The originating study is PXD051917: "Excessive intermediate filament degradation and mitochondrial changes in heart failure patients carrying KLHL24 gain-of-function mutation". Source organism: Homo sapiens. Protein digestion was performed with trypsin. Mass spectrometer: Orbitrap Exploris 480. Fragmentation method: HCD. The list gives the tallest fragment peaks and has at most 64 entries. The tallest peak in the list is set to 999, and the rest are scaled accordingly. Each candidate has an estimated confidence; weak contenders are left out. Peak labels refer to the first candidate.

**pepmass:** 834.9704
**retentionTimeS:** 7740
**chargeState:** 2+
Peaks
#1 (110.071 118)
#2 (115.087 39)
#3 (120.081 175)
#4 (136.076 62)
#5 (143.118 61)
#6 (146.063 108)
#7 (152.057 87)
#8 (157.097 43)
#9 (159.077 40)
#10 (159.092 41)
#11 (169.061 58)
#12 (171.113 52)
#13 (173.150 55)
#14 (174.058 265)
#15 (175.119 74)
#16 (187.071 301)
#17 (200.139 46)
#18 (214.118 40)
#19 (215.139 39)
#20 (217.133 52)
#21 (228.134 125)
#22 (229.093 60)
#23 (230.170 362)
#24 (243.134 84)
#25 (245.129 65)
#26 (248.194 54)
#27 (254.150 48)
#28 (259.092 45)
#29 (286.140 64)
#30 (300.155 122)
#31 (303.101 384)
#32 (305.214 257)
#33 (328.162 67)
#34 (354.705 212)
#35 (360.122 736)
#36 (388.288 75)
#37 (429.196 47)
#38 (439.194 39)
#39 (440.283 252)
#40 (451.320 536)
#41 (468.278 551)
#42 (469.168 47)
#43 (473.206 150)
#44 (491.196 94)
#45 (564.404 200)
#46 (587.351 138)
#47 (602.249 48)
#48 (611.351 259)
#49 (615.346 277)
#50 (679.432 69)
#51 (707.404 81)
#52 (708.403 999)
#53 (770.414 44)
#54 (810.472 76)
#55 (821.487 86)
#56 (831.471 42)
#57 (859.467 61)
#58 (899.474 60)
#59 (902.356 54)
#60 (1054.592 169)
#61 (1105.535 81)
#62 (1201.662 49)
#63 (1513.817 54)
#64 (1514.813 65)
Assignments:
451.320: y1
564.404: y2
679.432: y3
810.472: y4
1054.592: y6
1201.662: y7
468.278: b1
615.346: b2
859.467: b4
1105.535: b6
440.283: a1
587.351: a2
831.471: a4
491.196: internal PFMD
120.081: imm F
136.076: imm Y
305.214: whole tag
Possible peptides:
  (+304.21)-YFPFMDLK(+304.21): almost certain, 99%
Elemental formula: C69[13C]14H123N11[15N]4O18S
Theoretical neutral mass: 1667.9242 Da
Precursor mass error: +1.2 ppm
Cleavages seen: 6 of 7
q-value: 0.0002
Protein match: Nuclear pore membrane glycoprotein 210 (NUP210, Q8TEM1)
Protein positions: 1013-1020
Species: Homo sapiens
Order not fixed by the main ion series: P3-F4